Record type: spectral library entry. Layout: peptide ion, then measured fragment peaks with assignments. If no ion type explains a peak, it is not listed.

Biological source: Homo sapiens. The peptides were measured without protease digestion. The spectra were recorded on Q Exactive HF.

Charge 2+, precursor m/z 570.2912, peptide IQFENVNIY
84.045|3 imm E-H2O
86.097|100 imm L/I
87.056|16 imm N
101.071|4 imm Q
102.055|3 imm E
120.080|14 imm F
136.075|42 imm Y
182.081|35 y_1
186.123|3 internal NV-CO
200.139|9 internal NI-CO
214.118|3 internal NV
225.123|4 b_2-NH3
228.133|6 internal NI
242.148|14 b_2
277.116|2 internal FE
295.163|4 y_2
328.161|3 internal NVN
389.218|3 b_3
391.158|6 internal FEN
405.173|2 internal QFE
490.224|5 internal FENV
518.259|4 b_4
615.273|5 b_5-NH3
632.300|8 b_5
714.338|3 b_6-NH3
731.369|6 b_6
828.380|2 b_7-NH3
845.412|2 b_7
Confidence: almost certain

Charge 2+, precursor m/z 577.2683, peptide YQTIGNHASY
84.045|6 imm Q-NH3
86.097|13 imm L/I
87.056|2 imm N
101.071|4 imm Q
110.072|11 imm H
136.076|100 imm Y
182.081|11 y_1
209.103|4 internal HA
252.108|2 internal NH
264.134|3 a_2
269.113|5 y_2
275.102|12 b_2-NH3
292.129|27 b_2
309.131|4 internal GNH
323.145|1 internal NHA
375.166|4 b_3-H2O
380.168|6 internal GNHA
393.176|5 b_3
398.689|3 b_7-H2O++
477.206|5 y_4
486.729|2 b_9++
488.253|2 b_4-H2O
648.272|8 y_6
761.354|5 y_7
844.394|2 y_8-H2O
845.396|3 y_8-H2O isotope
862.406|14 y_8
973.442|2 y_9-NH3
Confidence: almost certain